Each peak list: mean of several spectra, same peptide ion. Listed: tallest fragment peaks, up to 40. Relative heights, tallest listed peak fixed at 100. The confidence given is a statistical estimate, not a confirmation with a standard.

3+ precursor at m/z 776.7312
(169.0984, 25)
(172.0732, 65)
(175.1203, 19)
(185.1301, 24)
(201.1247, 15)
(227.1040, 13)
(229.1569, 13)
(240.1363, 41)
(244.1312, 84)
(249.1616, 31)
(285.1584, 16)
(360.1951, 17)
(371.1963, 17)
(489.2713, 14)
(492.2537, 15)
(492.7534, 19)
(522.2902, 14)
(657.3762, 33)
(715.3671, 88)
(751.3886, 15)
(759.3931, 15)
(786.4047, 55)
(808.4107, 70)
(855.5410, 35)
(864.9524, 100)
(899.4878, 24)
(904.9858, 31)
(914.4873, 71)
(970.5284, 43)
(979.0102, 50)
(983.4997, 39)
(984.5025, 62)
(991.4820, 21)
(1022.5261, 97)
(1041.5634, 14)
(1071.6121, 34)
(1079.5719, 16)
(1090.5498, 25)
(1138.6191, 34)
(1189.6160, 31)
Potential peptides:
#1 GNLSEVLNNVEAGEEVEITRR (confidence 0.90)
Molecular formula: C96H162N30O37
Fragment annotation:
  172.0732 b2
  175.1203 y1
  285.1584 b3
  657.3762 y5-17
  751.3886 y13(2+)
  808.4107 y14(2+)
  864.9524 y15(2+)
  914.4873 y16(2+)
  979.0102 y17(2+)
  1022.5261 y18(2+)

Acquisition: Sample organism: Escherichia coli. Which fragmentation method? HCD.